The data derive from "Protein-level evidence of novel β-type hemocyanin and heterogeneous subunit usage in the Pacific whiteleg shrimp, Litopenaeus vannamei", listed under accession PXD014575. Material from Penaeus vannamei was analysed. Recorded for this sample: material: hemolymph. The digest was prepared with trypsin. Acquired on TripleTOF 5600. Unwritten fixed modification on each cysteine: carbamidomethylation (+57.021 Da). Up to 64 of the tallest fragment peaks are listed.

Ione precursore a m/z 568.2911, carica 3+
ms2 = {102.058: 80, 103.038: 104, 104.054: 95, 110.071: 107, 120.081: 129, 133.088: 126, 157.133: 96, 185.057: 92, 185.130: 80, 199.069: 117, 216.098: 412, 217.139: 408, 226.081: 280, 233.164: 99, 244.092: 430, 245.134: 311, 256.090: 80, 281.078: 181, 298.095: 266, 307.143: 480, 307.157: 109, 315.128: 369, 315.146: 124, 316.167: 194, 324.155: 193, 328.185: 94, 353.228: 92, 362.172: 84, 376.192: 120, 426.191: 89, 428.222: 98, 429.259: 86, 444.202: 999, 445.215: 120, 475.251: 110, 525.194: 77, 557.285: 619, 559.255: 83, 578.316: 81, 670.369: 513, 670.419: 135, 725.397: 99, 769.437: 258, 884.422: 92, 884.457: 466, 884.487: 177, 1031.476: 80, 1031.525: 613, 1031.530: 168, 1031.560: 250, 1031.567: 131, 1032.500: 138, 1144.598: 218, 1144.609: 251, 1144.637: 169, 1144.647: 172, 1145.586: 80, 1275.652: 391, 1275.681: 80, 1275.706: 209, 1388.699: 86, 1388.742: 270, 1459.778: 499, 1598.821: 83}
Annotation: y(2) +CK at 307.143, y(3) +H at 444.202, y(4) +I at 557.285, y(5) +L at 670.369, y(6) +V at 769.437, y(7) +D at 884.457, y(8) +F at 1031.530, y(9) +L at 1144.609, y(10) +M at 1275.652, y(11) +L at 1388.742, y(12) +A at 1459.778, b(2) +NE at 244.092, b(3) +A at 315.128, b(5) +LM at 559.255, y(3)-H2O at 426.191, b(2)-H2O at 226.081, a(2) at 216.098, HC internal at 298.095, ALM internal at 316.167, DVL internal at 328.185, FDV internal at 362.172, LFDV internal at 475.251, imm(M) at 104.054, imm(H) at 110.071, imm(F) at 120.081
Ranked matches: {"NEALMLFDVLIHCK": 0.99}
PTMs: only the fixed ones
Measured neutral mass: 1701.851 Da
Order not fixed by the main ion series: N1-E2, C13-K14